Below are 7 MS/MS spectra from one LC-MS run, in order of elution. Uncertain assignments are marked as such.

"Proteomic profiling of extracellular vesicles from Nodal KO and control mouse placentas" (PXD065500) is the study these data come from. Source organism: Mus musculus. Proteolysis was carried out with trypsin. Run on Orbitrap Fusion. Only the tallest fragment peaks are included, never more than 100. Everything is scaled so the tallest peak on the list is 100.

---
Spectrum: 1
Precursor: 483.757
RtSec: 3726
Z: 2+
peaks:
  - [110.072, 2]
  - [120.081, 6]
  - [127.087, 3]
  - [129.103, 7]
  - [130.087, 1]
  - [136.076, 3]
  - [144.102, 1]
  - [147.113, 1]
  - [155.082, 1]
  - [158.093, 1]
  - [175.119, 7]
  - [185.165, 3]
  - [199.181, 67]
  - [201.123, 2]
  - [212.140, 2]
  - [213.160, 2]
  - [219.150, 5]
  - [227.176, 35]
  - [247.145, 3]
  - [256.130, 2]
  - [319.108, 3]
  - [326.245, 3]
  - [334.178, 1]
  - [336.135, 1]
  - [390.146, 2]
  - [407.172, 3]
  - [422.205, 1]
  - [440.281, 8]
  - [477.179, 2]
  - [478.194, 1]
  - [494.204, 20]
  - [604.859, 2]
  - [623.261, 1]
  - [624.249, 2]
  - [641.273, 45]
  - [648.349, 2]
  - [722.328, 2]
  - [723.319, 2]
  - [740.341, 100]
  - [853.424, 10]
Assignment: IIVFSAC[+58.0055]R, 90%
Peak labels: imm. F 120.081; y1-NH3 158.093; y1 175.119; internal-IV-CO 185.165; a2 199.181; internal-IV 213.160; internal-VF-CO 219.150; b2 227.176; internal-VF 247.145; y2-NH3 319.108; b3 326.245; internal-VFS 334.178; y2 336.135; y3-NH3 390.146; y3 407.172; y4-NH3 477.179; y4 494.204; y5-H2O 623.261; y5-NH3 624.249; y5 641.273; y6-H2O 722.328; y6-NH3 723.319; y6 740.341; y7 853.424

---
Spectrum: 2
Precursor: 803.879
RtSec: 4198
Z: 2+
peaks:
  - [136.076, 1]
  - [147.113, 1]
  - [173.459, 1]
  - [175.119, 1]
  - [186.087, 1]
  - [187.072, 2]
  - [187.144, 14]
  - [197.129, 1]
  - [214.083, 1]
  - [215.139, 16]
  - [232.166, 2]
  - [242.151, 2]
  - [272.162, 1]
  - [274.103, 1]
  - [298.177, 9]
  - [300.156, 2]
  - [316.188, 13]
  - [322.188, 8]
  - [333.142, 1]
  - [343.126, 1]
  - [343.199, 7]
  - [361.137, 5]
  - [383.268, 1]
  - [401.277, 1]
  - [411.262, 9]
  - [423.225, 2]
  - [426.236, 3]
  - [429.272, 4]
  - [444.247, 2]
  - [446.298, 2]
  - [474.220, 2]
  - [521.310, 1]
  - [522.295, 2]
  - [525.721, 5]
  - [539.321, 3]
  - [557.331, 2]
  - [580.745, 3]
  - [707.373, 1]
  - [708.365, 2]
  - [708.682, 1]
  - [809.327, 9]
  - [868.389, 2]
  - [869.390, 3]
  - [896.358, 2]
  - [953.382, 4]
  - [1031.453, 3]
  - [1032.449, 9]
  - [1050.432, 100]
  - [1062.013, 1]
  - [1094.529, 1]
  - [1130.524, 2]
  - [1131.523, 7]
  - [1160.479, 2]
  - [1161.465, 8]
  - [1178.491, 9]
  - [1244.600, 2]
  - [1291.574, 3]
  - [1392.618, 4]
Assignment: TITLQPGSPC[+58.0055]NDFR, 90%
Peak labels: y1 175.119; a2 187.144; b2-H2O 197.129; b2 215.139; internal-LQ 242.151; b3-H2O 298.177; b3 316.188; y2 322.188; internal-TLQ 343.199; a4 401.277; b4-H2O 411.262; b4 429.272; y9^2+ 525.721; b5-H2O 539.321; b5 557.331; y10-H2O^2+ 580.745; y6 809.327; y7 896.358; y8 953.382; y9 1050.432; y10-H2O 1160.479; y10-NH3 1161.465; y10 1178.491; y11 1291.574; y12 1392.618

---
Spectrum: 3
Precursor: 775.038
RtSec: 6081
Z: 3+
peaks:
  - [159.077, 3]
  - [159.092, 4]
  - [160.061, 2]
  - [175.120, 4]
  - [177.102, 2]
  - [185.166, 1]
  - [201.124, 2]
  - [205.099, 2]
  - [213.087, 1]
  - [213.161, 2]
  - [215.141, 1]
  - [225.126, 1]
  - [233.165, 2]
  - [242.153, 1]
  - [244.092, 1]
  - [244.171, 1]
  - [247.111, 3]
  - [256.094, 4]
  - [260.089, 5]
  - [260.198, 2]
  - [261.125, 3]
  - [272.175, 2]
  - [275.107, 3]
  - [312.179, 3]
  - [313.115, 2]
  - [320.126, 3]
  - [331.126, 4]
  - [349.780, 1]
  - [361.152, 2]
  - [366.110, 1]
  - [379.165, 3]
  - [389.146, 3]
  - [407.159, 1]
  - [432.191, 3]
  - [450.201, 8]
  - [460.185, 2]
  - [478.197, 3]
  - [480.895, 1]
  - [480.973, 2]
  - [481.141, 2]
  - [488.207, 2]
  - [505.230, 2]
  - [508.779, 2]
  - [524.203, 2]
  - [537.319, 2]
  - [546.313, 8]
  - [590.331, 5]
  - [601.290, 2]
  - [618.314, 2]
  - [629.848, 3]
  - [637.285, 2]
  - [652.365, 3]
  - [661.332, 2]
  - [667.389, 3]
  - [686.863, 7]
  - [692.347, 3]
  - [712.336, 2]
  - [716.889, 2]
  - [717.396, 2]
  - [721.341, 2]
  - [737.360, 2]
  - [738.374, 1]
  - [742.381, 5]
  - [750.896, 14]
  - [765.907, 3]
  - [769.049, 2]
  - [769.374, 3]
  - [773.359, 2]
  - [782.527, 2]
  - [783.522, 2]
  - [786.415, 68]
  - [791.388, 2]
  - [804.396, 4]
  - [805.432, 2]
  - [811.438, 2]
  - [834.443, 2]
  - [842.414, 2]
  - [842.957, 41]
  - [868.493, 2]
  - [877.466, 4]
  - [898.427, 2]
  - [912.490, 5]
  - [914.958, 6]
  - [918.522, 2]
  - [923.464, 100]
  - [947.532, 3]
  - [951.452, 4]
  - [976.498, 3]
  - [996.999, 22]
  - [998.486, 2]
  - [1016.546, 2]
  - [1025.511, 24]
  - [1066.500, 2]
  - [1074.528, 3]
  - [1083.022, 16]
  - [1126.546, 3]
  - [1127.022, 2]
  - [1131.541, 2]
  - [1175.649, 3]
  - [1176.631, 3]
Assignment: ASDGFC[+58.0055]IAQNIELIEDSQRR, 90%
Peak labels: b2 159.077; y1 175.120; internal-GF-CO 177.102; internal-GF 205.099; internal-C[+58.0055]I-CO 247.111; b3-H2O 256.094; internal-SDG 260.089; internal-C[+58.0055]I 275.107; b4-H2O 313.115; internal-DGF 320.126; b4 331.126; internal-GFC[+58.0055] 366.110; internal-SDGF 407.159; a5 450.201; b5-H2O 460.185; b5 478.197; internal-DGFC[+58.0055] 481.141; y8^2+ 508.779; y4 546.313; y10^2+ 629.848; y11^2+ 686.863; y12-NH3^2+ 742.381; y12^2+ 750.896; y6-NH3 773.359; y13^2+ 786.415; y14-NH3^2+ 834.443; y14^2+ 842.957; y15-NH3^2+ 914.958; y15^2+ 923.464; y16^2+ 996.999; y8 1016.546; y17^2+ 1025.511; y18^2+ 1083.022; y19^2+ 1126.546

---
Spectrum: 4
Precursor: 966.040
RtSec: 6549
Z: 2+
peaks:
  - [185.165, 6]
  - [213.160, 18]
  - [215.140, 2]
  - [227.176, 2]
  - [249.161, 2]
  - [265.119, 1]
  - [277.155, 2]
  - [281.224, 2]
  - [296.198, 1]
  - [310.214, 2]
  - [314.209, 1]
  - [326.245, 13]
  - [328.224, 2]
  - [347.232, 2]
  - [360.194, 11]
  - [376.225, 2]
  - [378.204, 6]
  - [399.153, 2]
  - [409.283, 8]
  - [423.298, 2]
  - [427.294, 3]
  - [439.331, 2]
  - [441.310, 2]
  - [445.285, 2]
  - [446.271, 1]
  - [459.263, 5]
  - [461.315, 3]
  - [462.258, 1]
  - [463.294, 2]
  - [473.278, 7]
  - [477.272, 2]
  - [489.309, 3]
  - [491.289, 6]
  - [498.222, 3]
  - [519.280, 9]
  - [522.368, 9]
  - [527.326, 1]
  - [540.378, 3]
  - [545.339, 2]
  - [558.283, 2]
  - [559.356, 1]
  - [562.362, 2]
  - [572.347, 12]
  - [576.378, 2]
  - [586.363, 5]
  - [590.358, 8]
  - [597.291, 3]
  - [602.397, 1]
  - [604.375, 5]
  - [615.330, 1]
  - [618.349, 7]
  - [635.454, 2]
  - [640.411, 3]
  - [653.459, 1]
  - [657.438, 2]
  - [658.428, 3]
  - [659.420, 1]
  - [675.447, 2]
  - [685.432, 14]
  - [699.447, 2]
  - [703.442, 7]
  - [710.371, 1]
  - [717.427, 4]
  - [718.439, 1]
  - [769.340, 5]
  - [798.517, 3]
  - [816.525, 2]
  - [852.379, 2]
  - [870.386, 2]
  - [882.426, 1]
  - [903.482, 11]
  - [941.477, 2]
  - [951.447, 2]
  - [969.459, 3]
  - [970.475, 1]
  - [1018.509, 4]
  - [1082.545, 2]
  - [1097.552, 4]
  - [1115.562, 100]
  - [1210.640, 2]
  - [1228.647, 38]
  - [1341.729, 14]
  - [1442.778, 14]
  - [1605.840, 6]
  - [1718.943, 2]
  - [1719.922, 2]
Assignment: LVLYTILPNGEVVGDTVK via the M+1 peak, 90%
Peak labels: a2 185.165; b2 213.160; internal-TIL-H2O 310.214; b3 326.245; internal-TIL 328.224; y3 347.232; internal-LYT-H2O 360.194; internal-VLY 376.225; internal-LYT 378.204; a4 461.315; y4 462.258; internal-VLYT 477.272; b4 489.309; internal-LYTI 491.289; y5 519.280; a5 562.362; b5-H2O 572.347; b5 590.358; y6 618.349; a6 675.447; b6-H2O 685.432; b6 703.442; b7-H2O 798.517; b7 816.525; y9 903.482; y11-NH3 1097.552; y12-NH3 1210.640

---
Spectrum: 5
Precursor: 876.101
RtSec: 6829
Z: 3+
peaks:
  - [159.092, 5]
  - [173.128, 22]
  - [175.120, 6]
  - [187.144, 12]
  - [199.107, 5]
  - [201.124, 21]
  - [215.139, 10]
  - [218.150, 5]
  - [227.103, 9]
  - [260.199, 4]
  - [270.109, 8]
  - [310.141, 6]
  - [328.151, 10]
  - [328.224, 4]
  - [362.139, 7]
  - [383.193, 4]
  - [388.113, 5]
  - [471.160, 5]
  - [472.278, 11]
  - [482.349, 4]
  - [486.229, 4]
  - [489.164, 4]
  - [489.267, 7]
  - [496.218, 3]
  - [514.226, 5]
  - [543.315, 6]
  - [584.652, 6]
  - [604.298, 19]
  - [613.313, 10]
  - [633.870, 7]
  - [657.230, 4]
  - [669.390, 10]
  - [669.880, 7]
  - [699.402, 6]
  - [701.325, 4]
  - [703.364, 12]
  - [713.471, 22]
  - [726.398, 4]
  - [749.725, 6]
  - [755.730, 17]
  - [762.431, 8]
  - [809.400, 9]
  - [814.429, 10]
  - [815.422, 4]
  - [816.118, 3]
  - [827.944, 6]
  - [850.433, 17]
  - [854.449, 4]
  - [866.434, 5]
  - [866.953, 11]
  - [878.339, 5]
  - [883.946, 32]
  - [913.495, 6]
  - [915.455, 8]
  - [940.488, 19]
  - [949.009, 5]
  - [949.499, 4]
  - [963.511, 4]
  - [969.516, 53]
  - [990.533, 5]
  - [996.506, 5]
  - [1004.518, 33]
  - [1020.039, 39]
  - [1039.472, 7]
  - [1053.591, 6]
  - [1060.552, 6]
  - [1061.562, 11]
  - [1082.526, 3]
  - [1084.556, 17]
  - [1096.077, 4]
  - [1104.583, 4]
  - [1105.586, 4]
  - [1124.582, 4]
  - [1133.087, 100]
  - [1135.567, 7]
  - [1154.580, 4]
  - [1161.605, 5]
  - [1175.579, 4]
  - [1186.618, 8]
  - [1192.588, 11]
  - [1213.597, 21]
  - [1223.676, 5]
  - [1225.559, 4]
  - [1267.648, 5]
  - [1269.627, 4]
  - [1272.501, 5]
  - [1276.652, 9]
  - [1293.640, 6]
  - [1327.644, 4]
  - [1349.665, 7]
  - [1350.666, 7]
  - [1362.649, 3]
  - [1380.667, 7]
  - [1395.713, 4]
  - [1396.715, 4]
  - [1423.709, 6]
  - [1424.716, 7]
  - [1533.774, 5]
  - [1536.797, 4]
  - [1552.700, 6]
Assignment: SLC[+58.0055]PETWPMWAGRPQDGVAVLVR, 90%
Peak labels: imm. W 159.092; a2 173.128; y1 175.120; b2 201.124; internal-PET-H2O 310.141; internal-PET 328.151; b3 362.139; internal-C[+58.0055]PE 388.113; internal-C[+58.0055]PET 489.164; internal-PETW 514.226; y12^2+ 633.870; y13^2+ 669.390; y7 713.471; y20^3+ 755.730; y14^2+ 762.431; y21^3+ 809.400; y15^2+ 827.944; y17^2+ 969.516; y18^2+ 1020.039; y19^2+ 1084.556; y20-NH3^2+ 1124.582; y20^2+ 1133.087; y21^2+ 1213.597

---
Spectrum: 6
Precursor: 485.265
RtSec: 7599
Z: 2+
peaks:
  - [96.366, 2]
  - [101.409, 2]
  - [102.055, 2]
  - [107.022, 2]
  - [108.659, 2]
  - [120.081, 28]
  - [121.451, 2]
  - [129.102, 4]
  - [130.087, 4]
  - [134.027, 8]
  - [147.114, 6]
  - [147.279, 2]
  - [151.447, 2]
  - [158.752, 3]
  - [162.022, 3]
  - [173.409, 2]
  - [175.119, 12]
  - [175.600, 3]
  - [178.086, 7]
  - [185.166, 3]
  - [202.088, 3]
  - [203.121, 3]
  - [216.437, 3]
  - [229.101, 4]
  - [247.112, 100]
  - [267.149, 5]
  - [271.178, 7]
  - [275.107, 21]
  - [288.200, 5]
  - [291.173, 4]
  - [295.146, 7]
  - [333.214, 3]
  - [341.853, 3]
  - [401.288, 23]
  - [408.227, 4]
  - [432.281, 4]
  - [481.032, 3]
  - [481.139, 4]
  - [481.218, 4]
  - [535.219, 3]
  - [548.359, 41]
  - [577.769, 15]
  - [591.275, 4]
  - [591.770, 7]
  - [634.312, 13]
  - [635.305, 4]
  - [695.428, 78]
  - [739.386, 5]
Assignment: C[+58.0055]LFFLLR, 90%
Peak labels: imm. F 120.081; a1 134.027; y1 175.119; a2 247.112; internal-FF-CO 267.149; y2-NH3 271.178; b2 275.107; y2 288.200; internal-FF 295.146; y3 401.288; internal-LFF 408.227; y4 548.359; y5 695.428

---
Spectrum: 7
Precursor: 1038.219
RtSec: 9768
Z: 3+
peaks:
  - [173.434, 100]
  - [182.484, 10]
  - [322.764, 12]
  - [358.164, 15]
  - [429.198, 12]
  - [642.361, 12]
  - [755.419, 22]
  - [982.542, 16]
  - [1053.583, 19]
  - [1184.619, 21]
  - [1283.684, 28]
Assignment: GLQFTLGTSANPTIVDTIVMANLGYFQLK, 60%
Peak labels: y11^2+ 642.361; y6 755.419; y8 982.542; y9 1053.583; y10 1184.619; y11 1283.684